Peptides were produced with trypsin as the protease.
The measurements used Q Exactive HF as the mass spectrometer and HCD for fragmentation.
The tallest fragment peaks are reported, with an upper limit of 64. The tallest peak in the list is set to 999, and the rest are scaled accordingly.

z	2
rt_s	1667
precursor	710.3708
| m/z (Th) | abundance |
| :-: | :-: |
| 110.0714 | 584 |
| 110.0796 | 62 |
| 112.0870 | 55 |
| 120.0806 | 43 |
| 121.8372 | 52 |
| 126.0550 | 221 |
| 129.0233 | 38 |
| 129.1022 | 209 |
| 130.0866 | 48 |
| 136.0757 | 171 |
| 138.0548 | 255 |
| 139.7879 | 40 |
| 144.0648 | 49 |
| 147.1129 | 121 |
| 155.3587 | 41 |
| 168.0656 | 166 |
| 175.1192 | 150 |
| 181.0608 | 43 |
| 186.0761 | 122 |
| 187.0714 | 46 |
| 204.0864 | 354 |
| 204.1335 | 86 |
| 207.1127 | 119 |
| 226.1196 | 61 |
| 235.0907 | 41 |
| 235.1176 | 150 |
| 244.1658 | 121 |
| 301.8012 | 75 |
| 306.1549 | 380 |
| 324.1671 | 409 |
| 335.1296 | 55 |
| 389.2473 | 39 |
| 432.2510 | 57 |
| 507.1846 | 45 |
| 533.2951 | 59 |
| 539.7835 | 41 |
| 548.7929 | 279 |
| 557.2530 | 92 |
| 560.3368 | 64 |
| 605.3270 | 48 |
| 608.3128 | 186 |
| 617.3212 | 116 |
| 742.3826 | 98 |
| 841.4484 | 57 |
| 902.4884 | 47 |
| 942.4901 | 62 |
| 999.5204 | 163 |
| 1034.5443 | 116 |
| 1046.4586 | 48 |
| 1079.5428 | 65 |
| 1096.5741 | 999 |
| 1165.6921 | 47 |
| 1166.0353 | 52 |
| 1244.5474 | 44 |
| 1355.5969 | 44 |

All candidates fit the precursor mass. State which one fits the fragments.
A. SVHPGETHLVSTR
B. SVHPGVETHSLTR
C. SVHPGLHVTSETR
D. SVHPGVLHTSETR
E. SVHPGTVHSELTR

The answer is E.

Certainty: 0.99
Peak identities: 110.0714 -> immonium H, 112.0870 -> immonium R-NH3, 175.1192 -> y(1)+, 235.1176 -> int HP, 306.1549 -> b(3)-H2O+, 324.1671 -> b(3)+, 389.2473 -> y(3)+, 539.7835 -> y(10)-H2O++, 548.7929 -> y(10)++, 605.3270 -> y(5)+, 608.3128 -> y(11)-H2O++, 617.3212 -> y(11)++, 742.3826 -> y(6)+, 841.4484 -> y(7)+, 942.4901 -> y(8)+, 999.5204 -> y(9)+, 1079.5428 -> y(10)-NH3+, 1096.5741 -> y(10)+